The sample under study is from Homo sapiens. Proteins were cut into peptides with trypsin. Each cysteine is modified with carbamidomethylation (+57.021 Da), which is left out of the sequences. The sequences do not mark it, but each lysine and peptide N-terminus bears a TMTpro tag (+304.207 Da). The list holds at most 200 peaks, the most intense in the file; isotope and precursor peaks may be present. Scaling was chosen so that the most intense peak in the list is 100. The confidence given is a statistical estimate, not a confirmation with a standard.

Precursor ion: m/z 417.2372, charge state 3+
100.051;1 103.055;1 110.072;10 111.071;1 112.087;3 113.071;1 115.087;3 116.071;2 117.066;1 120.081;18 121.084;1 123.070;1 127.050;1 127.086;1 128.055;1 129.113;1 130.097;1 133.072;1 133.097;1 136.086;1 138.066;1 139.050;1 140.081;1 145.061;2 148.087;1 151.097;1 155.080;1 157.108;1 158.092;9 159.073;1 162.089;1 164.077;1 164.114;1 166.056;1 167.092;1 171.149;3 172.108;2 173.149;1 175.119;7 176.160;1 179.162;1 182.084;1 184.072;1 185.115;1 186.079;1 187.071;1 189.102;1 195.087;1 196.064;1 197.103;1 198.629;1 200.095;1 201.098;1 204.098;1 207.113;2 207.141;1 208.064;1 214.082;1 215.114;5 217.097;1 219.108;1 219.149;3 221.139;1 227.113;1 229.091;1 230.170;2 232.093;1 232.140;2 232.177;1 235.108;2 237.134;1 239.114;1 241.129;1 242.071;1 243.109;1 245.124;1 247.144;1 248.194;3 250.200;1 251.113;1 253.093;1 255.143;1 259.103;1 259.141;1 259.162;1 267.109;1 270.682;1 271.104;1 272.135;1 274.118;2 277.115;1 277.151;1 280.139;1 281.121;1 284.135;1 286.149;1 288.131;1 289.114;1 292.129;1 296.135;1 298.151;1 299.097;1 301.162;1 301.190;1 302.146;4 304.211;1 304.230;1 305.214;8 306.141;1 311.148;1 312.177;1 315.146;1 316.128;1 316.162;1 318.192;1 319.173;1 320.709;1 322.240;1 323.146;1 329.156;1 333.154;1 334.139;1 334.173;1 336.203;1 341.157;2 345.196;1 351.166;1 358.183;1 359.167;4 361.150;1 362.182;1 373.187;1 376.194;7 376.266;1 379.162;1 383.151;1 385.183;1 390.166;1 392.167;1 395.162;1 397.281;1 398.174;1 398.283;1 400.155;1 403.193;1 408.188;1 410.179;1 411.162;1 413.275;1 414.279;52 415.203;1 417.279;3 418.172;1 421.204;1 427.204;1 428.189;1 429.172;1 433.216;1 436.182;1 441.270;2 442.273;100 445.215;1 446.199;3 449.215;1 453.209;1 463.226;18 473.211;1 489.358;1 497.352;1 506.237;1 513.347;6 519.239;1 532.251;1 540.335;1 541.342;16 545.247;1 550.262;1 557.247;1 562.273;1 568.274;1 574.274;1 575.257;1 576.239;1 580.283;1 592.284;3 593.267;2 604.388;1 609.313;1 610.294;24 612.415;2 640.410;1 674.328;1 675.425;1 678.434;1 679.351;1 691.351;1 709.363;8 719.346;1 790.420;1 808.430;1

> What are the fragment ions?
immonium H 110.07; immonium R-NH3 112.09; SG-CO internal 117.07; immonium F 120.08; immonium F 13C 121.08; SG-H2O internal 127.05; immonium R 129.11; SG internal 145.06; y1-H2O 157.11; y1-NH3 158.09; y1 175.12; FS-CO internal 207.11; SGS-H2O internal 214.08; y2-NH3 215.11; FS-H2O internal 217.10; VF-CO internal 219.15; SGS internal 232.09; y2 232.14; FS internal 235.11; VF internal 247.14; FSG-H2O internal 274.12; SGSG internal 289.11; FSG internal 292.13; y3-H2O 301.16; y3-NH3 302.15; whole tag 305.21; y3 319.17; b3^2+ 320.71; VFS internal 334.17; y4-H2O 358.18; y4-NH3 359.17; y4 376.19; FSGS internal 379.16; a1 414.28; b1 442.27; y5-H2O 445.22; y5-NH3 446.20; y5 463.23; a2 513.35; b2 541.34; y6-H2O 592.28; y6-NH3 593.27; y6 610.29; a3 612.42; b3 640.41; y7-H2O 691.35; y7 709.36; y8-H2O 790.42; y8 808.43

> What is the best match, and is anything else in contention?
HVVFSGSGR - 99%

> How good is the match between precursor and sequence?
From the calculated m/z, 417.2373, an error of -0.2 ppm follows.

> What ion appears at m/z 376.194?
m/z 376.194 corresponds to y4, i.e. the last 4 residues (GSGR), charge 1+.

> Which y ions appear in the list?
y1, y2, y3, y4, y5, y6, y7 and y8.